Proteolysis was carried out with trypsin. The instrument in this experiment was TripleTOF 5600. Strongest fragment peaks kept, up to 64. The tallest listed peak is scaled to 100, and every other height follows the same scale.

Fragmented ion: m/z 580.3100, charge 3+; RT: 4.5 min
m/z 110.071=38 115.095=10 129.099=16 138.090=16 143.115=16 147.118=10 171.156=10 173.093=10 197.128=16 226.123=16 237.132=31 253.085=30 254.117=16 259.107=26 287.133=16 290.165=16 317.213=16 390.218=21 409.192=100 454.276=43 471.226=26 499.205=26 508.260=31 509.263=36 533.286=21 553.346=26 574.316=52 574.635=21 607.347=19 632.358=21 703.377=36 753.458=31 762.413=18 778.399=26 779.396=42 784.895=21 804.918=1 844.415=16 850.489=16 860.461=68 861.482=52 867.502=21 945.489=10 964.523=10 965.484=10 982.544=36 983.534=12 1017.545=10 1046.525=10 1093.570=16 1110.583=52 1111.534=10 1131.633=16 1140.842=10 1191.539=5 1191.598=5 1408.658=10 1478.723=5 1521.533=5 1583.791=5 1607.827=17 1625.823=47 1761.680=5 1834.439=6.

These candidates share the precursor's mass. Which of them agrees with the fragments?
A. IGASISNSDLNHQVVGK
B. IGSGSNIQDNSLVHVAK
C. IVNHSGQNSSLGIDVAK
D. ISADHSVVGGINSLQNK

B, namely IGSGSNIQDNSLVHVAK. Matching b and y ions: 2 for A, 9 for B, 2 for C and 2 for D.

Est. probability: 99%
What each peak is:
y10 1110.583
y16 1625.823
y4 454.276
imm(H) 110.071
y9 982.544
y7 753.458
y5 553.346
y15 2+ 784.895
p-NH3 3+ 574.635
y8 867.502
y16-H2O 1607.827
y10-NH3 1093.570
a2 143.115
y3 317.213
y8-NH3 850.489
y9-H2O 964.523
y16-NH3 2+ 804.918